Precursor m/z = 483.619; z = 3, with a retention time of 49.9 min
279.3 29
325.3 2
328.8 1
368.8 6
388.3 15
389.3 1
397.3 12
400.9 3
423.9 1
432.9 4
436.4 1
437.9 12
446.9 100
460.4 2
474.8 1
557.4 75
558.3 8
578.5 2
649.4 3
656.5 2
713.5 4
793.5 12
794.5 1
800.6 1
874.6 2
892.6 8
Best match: (+304.21)-TTAASGVPATIR
Match probability: 0.99
Explained intensity: 97%; Bond coverage: 6 of 11; Observed mass: 1447.835 Da; Order not fixed by the main ion series: T1-A3, A9-R12
Identified fragments: 460.4 -> y4, 557.4 -> y5 +P, 279.3 -> y5 2+, 656.5 -> y6 +V, 713.5 -> y7 +G, 800.6 -> y8 +S, 400.9 -> y8 2+, 578.5 -> b3 +(+304.21)-TTA, 649.4 -> b4 +A, 325.3 -> b4 2+, 368.8 -> b5 2+ +S, 793.5 -> b6 +G, 397.3 -> b6 2+, 892.6 -> b7 +V, 446.9 -> b7 2+, 388.3 -> b6-H2O 2+, 874.6 -> b7-H2O, 437.9 -> b7-H2O 2+, 558.3 -> y5 13C, 794.5 -> b6 13C

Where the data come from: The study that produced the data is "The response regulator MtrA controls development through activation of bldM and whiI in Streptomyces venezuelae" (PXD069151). The specimen is from Streptomyces venezuelae. Sample conditions: strain: NRRL B-65442; material: mycelium from agar colonies; time: 5 days; mixed channels: wild type and mtrA deletion, each on MYM agar and R2YE agar; genome: NZ_CP018074.1. Protease used: trypsin. Data were collected with CID fragmentation on Orbitrap Eclipse. Fragments were measured at unit resolution, so match them within 0.5 m/z.